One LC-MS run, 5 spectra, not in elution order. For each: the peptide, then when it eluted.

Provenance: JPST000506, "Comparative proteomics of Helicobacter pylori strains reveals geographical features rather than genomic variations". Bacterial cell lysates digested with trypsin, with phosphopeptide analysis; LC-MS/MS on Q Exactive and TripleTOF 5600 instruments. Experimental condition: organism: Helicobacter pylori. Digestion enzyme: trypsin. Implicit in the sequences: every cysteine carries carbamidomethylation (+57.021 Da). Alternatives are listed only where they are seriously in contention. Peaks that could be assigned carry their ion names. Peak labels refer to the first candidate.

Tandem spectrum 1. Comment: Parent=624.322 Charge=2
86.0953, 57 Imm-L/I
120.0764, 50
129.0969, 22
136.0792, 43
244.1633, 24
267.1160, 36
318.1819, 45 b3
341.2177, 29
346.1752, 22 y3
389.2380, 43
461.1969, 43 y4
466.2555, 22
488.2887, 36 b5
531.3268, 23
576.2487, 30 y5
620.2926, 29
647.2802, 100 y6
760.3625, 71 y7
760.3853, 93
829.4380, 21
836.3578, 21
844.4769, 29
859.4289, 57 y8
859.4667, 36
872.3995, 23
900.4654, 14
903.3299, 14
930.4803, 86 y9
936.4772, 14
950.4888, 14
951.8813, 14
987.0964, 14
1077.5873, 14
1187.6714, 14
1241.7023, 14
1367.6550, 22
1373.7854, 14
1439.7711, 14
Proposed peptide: GLFAVIADDNGR (confident)
Elution time: 52.1 minutes

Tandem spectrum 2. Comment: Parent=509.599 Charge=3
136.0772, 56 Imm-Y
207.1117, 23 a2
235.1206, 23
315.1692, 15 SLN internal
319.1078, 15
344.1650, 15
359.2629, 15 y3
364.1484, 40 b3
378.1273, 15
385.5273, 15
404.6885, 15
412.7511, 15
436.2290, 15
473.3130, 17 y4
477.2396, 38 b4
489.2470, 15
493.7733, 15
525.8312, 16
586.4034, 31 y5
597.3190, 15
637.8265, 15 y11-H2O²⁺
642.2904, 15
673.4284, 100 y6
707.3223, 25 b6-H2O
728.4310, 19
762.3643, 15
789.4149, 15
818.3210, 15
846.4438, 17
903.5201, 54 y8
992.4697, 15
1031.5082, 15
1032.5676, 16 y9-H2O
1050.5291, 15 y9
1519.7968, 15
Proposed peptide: YAEIM(+15.99)TESLNIVK (confident)
Elution time: 46.2 minutes

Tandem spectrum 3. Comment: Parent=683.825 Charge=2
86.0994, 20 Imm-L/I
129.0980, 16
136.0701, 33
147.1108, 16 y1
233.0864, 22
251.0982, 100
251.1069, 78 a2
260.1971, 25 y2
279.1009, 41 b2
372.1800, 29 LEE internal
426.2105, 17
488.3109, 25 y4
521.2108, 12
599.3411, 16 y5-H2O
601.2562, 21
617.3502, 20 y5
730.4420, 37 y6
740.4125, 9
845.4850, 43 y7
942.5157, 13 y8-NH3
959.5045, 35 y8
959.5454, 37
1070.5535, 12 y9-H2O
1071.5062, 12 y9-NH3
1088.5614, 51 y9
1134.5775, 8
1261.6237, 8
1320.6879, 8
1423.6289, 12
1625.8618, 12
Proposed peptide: DYENDLEEVLK (confident)
Elution time: 57.3 minutes

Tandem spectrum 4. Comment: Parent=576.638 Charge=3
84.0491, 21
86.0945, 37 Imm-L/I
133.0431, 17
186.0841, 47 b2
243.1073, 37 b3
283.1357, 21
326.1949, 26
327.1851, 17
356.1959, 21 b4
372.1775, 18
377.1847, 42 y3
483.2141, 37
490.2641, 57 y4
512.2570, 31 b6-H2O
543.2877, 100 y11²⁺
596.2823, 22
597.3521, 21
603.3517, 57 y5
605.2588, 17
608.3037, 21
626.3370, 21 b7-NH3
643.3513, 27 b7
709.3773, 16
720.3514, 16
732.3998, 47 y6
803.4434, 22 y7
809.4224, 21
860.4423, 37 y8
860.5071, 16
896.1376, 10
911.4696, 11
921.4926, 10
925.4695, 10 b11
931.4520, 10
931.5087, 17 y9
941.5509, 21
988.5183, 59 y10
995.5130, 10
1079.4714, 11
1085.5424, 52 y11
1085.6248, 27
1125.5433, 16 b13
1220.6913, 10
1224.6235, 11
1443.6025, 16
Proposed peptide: NAGLSSIPGAGAEILSDR (confident)
Elution time: 52.7 minutes

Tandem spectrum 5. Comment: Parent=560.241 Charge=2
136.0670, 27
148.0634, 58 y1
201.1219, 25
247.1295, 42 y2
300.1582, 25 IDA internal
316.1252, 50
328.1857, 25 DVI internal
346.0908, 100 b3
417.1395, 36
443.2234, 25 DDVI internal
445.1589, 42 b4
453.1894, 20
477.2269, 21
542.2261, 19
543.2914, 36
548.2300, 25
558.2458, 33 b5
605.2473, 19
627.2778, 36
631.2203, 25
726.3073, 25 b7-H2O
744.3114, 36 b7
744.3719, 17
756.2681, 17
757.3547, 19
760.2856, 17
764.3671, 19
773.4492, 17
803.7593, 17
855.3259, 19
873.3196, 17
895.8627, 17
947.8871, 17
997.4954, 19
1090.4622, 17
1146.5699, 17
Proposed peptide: DDDVIDAEVE (confident)
Elution time: 41.9 minutes